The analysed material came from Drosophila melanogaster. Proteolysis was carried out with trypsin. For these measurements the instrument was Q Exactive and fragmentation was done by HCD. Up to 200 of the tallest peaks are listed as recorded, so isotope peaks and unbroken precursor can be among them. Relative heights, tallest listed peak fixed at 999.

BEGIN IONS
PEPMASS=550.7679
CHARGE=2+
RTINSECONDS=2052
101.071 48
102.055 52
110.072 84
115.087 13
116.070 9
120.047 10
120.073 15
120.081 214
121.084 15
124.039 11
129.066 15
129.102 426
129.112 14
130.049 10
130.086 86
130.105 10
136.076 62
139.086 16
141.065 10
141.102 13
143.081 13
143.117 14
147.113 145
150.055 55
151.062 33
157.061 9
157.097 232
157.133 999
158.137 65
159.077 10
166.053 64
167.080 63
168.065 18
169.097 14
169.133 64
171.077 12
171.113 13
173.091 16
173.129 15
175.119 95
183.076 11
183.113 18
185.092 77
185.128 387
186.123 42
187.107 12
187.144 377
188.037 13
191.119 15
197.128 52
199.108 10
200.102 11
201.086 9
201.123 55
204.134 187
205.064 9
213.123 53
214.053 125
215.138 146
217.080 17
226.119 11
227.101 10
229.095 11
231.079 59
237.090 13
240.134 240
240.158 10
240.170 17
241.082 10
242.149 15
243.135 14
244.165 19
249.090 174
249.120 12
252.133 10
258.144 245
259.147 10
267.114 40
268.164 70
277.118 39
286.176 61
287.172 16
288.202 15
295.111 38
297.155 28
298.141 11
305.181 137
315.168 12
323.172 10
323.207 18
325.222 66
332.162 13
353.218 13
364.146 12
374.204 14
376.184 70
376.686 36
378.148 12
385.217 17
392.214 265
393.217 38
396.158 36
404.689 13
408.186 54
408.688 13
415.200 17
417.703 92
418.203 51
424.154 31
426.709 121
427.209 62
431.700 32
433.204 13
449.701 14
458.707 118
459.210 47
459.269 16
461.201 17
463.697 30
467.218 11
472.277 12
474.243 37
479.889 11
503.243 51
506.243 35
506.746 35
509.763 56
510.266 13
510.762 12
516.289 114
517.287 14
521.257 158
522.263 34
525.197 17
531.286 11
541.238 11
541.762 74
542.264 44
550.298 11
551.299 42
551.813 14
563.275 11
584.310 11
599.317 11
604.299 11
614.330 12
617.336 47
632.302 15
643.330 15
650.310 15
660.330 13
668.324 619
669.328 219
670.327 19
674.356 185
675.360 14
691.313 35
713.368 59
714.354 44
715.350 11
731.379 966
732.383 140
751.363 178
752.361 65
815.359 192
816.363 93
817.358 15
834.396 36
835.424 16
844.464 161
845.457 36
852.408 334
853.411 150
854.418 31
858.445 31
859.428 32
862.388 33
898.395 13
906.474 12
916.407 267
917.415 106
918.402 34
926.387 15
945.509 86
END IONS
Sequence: ALTM[Oxidation]FESTGK (confident, 99%)
Share of listed intensity explained: 53% | Bonds covered: 8 of 9 | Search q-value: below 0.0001 | Stretches of unproven order: A1-L2
Matched peaks: 102.06 is imm. E, 120.08 is imm. F, 121.08 is imm. F iso1, 129.10 is y1-H2O, 130.09 is y1-NH3, 147.11 is y1, 157.13 is a2, 158.14 is a2 iso1, 185.13 is b2, 186.12 is y2-H2O, 187.11 is y2-NH3, 204.13 is y2, 268.16 is b3-H2O, 286.18 is b3, 287.17 is y3-H2O, 305.18 is y3, 374.20 is y4-H2O, 376.18 is y7-CH4SO²⁺, 376.69 is y7-CH4SO²⁺ iso1, 378.15 is internal-TM[Oxidation]F-H2O, 392.21 is y4, 393.22 is y4 iso1, 396.16 is internal-TM[Oxidation]F, 408.19 is y7²⁺, 408.69 is y7²⁺ iso1, 415.20 is b4-H2O, 424.15 is internal-M[Oxidation]FE, 426.71 is y8-CH4SO²⁺, 427.21 is y8-CH4SO²⁺ iso1, 449.70 is y8-H2O²⁺, 458.71 is y8²⁺, 459.21 is y8²⁺ iso1, 503.24 is y5-H2O, 506.24 is y9-H2O²⁺, 506.75 is y9-H2O²⁺ iso1, 521.26 is y5, 522.26 is y5 iso1, 525.20 is internal-TM[Oxidation]FE, 541.76 is parent-H2O²⁺, 542.26 is parent-H2O²⁺ iso1, 650.31 is y6-H2O, 668.32 is y6, 669.33 is y6 iso1, 670.33 is y6 iso2, 691.31 is b6-H2O, 751.36 is y7-CH4SO, 752.36 is y7-CH4SO iso1, 815.36 is y7, 816.36 is y7 iso1, 852.41 is y8-CH4SO, 853.41 is y8-CH4SO iso1, 854.42 is y8-CH4SO iso2, 898.40 is y8-H2O, 916.41 is y8, 917.42 is y8 iso1